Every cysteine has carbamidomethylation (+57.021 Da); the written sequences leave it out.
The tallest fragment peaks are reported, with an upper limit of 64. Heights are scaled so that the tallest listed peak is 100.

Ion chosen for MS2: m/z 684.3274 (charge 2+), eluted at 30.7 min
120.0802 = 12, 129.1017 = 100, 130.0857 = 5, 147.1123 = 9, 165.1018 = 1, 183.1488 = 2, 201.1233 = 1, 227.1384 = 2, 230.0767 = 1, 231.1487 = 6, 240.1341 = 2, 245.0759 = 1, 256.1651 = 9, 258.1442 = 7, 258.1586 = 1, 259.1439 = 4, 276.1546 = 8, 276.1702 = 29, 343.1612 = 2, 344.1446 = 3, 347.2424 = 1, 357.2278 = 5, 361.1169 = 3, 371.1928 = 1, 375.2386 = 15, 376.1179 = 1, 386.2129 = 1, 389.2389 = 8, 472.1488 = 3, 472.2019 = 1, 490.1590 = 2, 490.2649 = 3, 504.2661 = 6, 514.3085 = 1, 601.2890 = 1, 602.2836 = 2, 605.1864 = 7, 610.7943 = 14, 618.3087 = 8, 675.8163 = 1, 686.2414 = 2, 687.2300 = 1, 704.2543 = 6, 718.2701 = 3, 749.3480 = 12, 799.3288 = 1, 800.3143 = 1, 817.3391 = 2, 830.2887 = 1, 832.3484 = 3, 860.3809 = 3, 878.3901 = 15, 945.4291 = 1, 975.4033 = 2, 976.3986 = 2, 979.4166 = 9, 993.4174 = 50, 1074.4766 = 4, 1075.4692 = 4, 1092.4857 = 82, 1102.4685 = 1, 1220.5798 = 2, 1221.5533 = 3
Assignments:
* 147.1123 = y1+ +K
* 276.1546 = y2+ +E
* 389.2389 = y3+ +I
* 504.2661 = y4+ +D
* 618.3087 = y5+ +N
* 749.3480 = y6+ +M
* 878.3901 = y7+ +E
* 993.4174 = y8+ +D
* 1220.5798 = y10+ +KV
* 610.7943 = y10++
* 276.1702 = b2+ +FK
* 375.2386 = b3+ +V
* 490.2649 = b4+ +D
* 979.4166 = b8+
* 1221.5533 = b10+ +IE
* 129.1017 = y1-H2O+
* 130.0857 = y1-NH3+
* 258.1442 = y2-H2O+
* 860.3809 = y7-H2O+
* 975.4033 = y8-H2O+
* 976.3986 = y8-NH3+
* 258.1586 = b2-H2O+
* 259.1439 = b2-NH3+
* 357.2278 = b3-H2O+
* 602.2836 = b5-NH3+
* 1075.4692 = b9-NH3+
* 347.2424 = a3+
* 675.8163 = precursor-NH3++
* 230.0767 = int. ND
* 245.0759 = int. DE
* 343.1612 = int. NDI
* 344.1446 = int. VDE
* 361.1169 = int. MND
* 376.1179 = int. DEM
* 472.2019 = int. NDIE
* 490.1590 = int. DEMN
* 120.0802 = imm(F)
Sequence: FKVDEMNDIEK (99%)
Share of listed intensity explained: 71%
Bond coverage: 10 of 10
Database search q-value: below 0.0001
Protein: histidine kinase (Fjoh_2316, A5FHH5)
Protein's organism: Flavobacterium johnsoniae
Neutral mass: 1366.640 Da

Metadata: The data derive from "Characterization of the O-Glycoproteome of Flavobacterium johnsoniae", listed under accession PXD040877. The analysed material came from Flavobacterium johnsoniae UW101. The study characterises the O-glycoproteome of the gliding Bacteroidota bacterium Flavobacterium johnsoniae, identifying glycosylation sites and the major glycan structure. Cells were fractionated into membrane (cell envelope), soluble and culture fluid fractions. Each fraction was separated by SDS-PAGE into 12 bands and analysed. The sample: strain: UW101; extract: SDS-PAGE gel bands, trypsin digest. Enzymatic digestion was performed using trypsin. Data were collected on Orbitrap Fusion Lumos.